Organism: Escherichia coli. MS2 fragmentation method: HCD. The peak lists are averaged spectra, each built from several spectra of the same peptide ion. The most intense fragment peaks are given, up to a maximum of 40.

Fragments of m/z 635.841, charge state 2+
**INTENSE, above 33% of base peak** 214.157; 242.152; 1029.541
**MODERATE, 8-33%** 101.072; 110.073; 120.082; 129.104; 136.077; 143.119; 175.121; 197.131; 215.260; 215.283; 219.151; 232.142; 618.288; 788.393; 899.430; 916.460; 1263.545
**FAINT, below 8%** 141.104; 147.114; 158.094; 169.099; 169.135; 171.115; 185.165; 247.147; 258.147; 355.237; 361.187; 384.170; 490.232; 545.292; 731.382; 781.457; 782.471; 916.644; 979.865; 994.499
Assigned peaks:
175.121 y1
232.142 y2
361.187 y3
490.232 y4
618.288 y5
731.382 y6
788.393 y7
916.460 y8
1029.541 y9
242.152 b2
355.237 b3
781.457 b7
158.094 y1-NH3
899.430 y8-NH3
101.072 a1
214.157 a2
143.119 int(GL-CO)
171.115 int(GL)
782.471 b7 iso1
Suggested sequence: [+57.0215]-ALLQGLQEEGR
Certainty: confident
Mods: carbamidomethylation on the N-terminus; Formula: C53H91N17O19; Calculated mass: 1269.6677 Da; Intensity explained: 67%; Cleavages seen: 9 of 10; Taxon: Escherichia coli